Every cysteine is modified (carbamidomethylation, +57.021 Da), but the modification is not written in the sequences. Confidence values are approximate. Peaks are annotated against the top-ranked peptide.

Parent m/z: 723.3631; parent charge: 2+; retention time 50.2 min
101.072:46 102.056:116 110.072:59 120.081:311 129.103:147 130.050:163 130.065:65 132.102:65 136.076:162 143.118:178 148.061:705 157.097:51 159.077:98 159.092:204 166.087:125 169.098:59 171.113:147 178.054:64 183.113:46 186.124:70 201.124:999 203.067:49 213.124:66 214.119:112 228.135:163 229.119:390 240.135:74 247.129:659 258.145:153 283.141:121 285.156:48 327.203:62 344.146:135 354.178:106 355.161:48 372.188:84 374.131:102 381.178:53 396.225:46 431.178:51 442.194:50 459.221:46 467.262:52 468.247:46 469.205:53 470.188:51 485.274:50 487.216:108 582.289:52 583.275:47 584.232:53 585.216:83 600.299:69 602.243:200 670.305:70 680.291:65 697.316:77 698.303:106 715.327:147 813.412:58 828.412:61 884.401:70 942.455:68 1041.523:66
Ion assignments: 102.056 is immonium E; 130.050 is y1-18; 143.118 is GI-28 internal; 148.061 is y1; 159.077 is SA internal; 171.113 is GI internal; 186.124 is NV-28 internal; 201.124 is a2; 203.067 is DS internal; 214.119 is NV internal; 228.135 is LN internal; 229.119 is b2; 240.135 is VSA-18 internal; 247.129 is y2; 258.145 is VSA internal; 285.156 is NGI internal; 327.203 is LNV internal; 344.146 is b3; 372.188 is SNGI internal; 374.131 is DSNG internal; 431.178 is b4; 584.232 is b6-18; 585.216 is b6-17; 600.299 is y6-18; 602.243 is b6; 697.316 is b7-18; 698.303 is b7-17; 715.327 is b7; 828.412 is b8; 942.455 is b9; 1041.523 is b10
Sequence: DIDSNGILNVSAVE (99%)
Molecular formula: C60H100N16O25
Monoisotopic mass: 1444.7046 Da
Error: +4.9 ppm
Bond coverage: 10 of 13
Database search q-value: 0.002
Termini: one end was not made by the enzyme
Residues the ladder does not order: D1-I2, N5-G6, S11-A12

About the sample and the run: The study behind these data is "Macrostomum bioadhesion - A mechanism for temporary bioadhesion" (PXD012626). Sample: Macrostomum lignano. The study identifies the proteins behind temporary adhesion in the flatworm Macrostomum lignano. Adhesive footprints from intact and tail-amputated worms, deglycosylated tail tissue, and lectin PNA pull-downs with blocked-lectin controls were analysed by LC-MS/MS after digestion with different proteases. Sample details: strain: DV1; material: tail tissue; extract: deglycosylated. The peptides result from digestion with Lys-N. Spectra were acquired by HCD fragmentation; the instrument was Q Exactive.